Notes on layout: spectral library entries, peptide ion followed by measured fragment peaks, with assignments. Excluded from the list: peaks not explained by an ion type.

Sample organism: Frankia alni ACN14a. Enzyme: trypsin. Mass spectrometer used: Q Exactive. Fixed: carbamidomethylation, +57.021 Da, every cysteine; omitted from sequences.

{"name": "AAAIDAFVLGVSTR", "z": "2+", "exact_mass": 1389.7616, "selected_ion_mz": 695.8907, "x": [175.119, 1064.573, 214.118, 929.507, 519.289, 878.514, 120.081, 143.082, 731.442, 632.373, 949.551, 363.200], "int": [999, 842, 734, 565, 554, 546, 514, 488, 447, 431, 412, 207], "ann": ["y1", "y10", "b3", "b10", "y5", "y8", "imm. F", "b2", "y7", "y6", "y9", "y3"]}
Posterior probability: 0.99

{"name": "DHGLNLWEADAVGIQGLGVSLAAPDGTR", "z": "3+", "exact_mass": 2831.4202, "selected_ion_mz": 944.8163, "x": [887.458, 1043.548, 545.268, 687.342, 616.305, 333.188, 1213.653, 1378.642, 1321.620, 1222.551, 800.427, 650.326, 986.528, 836.403, 838.904, 1491.727, 1341.713, 1151.513, 965.448, 276.167, 1156.627, 1036.481, 1511.823, 611.777, 299.171, 576.258, 356.192, 689.824, 1324.689, 537.240, 1619.780, 253.093, 483.225, 528.237, 228.135, 808.410, 423.199, 830.397, 242.150], "int": [999, 903, 738, 659, 654, 557, 458, 412, 403, 372, 331, 275, 260, 245, 241, 238, 221, 209, 195, 180, 150, 139, 137, 127, 127, 119, 114, 110, 106, 88, 83, 79, 67, 67, 66, 62, 59, 56, 53], "ann": ["y9", "y11", "y5", "y7", "y6", "y3", "y13", "b13", "b12", "b11", "y8", "b6", "y10", "b7", "b16^2", "b14", "y14", "b10", "b8", "y2", "y12", "b9", "y16", "b11^2", "GIQ internal", "b10^2", "GIQG internal", "b13^2", "y14-NH3", "b5", "b15", "b2", "b8^2", "y5-NH3", "LN internal", "a7", "b4", "b16-NH3^2", "IQ internal"]}
Posterior probability: 0.99

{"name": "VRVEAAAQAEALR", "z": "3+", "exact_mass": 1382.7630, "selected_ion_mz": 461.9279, "x": [626.362, 559.320, 175.119, 120.081, 697.399, 488.283, 555.325, 359.240, 670.347, 598.369, 669.401, 101.071, 687.378, 335.186, 484.291, 200.103, 825.455, 102.055, 313.685, 201.087, 288.203, 158.092, 741.388, 272.123, 470.272, 183.076], "int": [999, 901, 693, 642, 434, 433, 428, 354, 283, 252, 228, 206, 200, 176, 164, 148, 118, 110, 96, 95, 95, 91, 81, 74, 74, 61], "ann": ["b6", "y5", "y1", "b2-NH3^2", "b7", "y4", "b5", "y3", "y6-NH3", "a6", "a7", "imm. Q", "y6", "y6-H2O^2", "b4", "AQ internal", "b8", "imm. E", "b6^2", "EA internal", "y2", "y1-NH3", "y7-NH3", "EAA internal", "y4-H2O", "EA-H2O internal"]}
Posterior probability: 0.99

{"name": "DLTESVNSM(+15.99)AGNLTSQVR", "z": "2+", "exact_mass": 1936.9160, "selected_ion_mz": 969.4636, "x": [1293.622, 874.474, 945.512, 1229.624, 590.326, 489.278, 175.119, 1179.581, 1115.583, 201.124, 229.118, 1479.714, 312.155, 1092.547, 528.228, 703.414, 1028.554, 1392.697, 1415.718, 441.198, 1276.601, 330.168, 300.118, 274.187, 817.460, 1328.694, 318.131, 402.244, 627.295, 231.097, 213.086, 546.239, 1462.705, 1375.669, 846.386], "int": [999, 870, 835, 832, 627, 569, 554, 501, 462, 436, 423, 372, 353, 352, 334, 310, 306, 269, 263, 262, 256, 256, 244, 227, 192, 192, 189, 178, 172, 170, 139, 133, 114, 114, 55], "ann": ["y12", "y8", "y9", "y12-CH4SO", "y5", "y4", "y1", "y11", "y11-CH4SO", "a2", "b2", "y14", "b3-H2O", "y10", "b5-H2O", "y6", "y10-CH4SO", "y13", "y14-CH4SO", "b4-H2O", "y12-NH3", "b3", "TES-H2O internal", "y2", "y7", "y13-CH4SO", "TES internal", "y3", "b6-H2O", "TE internal", "TE-H2O internal", "b5", "y14-NH3", "y13-NH3", "b8"]}
Posterior probability: 0.99

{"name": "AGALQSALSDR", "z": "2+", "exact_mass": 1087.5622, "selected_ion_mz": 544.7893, "x": [86.097, 648.332, 200.103, 776.390, 175.119, 185.129, 157.134, 285.192, 242.150, 561.300, 759.365, 129.066, 313.187, 490.261, 377.179, 101.071, 290.146, 379.693, 758.382, 889.473, 201.124, 158.093, 112.087, 173.129, 84.045, 216.098, 630.325], "int": [999, 834, 698, 674, 622, 493, 477, 283, 254, 250, 238, 175, 168, 158, 156, 154, 148, 114, 103, 102, 99, 83, 61, 56, 49, 49, 45], "ann": ["imm. L/I", "y6", "b3", "y7", "y1", "AL internal", "AL-CO internal", "a4", "LQ internal", "y5", "y7-NH3", "b2", "b4", "y4", "y3", "a2", "y2", "y7-H2O^2", "y7-H2O", "y8", "LS internal", "y1-NH3", "imm. R-NH3", "LS-CO internal", "imm. Q-NH3", "QS internal", "y6-H2O"]}
Posterior probability: 0.99

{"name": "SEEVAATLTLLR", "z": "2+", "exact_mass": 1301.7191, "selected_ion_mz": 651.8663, "x": [858.542, 217.082, 346.125, 787.504, 189.087, 175.119, 716.467, 957.611, 1086.655, 502.336, 201.124, 199.072, 102.056, 187.144, 445.193, 288.203, 328.114, 171.113, 229.118, 143.118, 840.536, 259.093, 401.284, 215.140, 158.093, 427.180], "int": [999, 867, 699, 579, 478, 407, 367, 302, 202, 172, 165, 161, 113, 96, 95, 88, 83, 80, 78, 70, 60, 56, 55, 52, 43, 41], "ann": ["y8", "b2", "b3", "y7", "a2", "y1", "y6", "y9", "y10", "y4", "EV-CO internal", "b2-H2O", "imm. E", "TL-CO internal", "b4", "y2", "b3-H2O", "VA internal", "EV internal", "VA-CO internal", "y8-H2O", "EE internal", "y3", "TL internal", "y1-NH3", "b4-H2O"]}
Posterior probability: 0.99